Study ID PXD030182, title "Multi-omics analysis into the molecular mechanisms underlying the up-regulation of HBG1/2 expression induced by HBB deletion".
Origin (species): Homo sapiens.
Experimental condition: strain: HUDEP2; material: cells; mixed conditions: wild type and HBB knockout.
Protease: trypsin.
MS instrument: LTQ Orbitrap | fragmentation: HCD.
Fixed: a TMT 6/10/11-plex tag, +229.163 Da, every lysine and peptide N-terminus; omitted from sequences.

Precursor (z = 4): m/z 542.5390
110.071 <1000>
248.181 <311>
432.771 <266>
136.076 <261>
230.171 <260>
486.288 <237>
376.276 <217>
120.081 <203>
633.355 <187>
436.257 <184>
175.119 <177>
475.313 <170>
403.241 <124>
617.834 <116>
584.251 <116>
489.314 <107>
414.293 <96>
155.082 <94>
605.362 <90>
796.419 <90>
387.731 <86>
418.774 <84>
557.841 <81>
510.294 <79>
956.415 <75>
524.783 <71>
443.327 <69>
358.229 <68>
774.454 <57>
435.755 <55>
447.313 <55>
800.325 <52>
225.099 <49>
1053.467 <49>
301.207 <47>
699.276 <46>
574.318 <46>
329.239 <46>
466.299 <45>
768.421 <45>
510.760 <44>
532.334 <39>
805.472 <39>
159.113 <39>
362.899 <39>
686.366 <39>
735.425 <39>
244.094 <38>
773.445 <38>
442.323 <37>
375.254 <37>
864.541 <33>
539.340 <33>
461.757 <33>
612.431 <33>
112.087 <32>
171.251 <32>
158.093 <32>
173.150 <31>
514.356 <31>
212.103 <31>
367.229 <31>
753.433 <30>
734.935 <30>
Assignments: 110.071 [immonium H], 432.771 [b3^2], 136.076 [immonium Y], 230.171 [tag ion], 175.119 [y1], 584.251 [y4], 489.314 [b4^2], 557.841 [b5^2], 956.415 [y8], 800.325 [y6], 1053.467 [y9], 699.276 [y5], 864.541 [b3], 112.087 [immonium R-NH3], 158.093 [y1-NH3], 734.935 [b9^2]
Candidates, best first:
* KYNLHPGVTDYMDR | 99%
Modified residues: only the fixed ones
Share of listed intensity explained: 41%
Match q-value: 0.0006
Source protein: Mesoderm induction early response protein 1 (MIER1, Q8N108)
Position in protein: 349-362
Stretches of unproven order: K1-N3, G7-V8, Y11-D13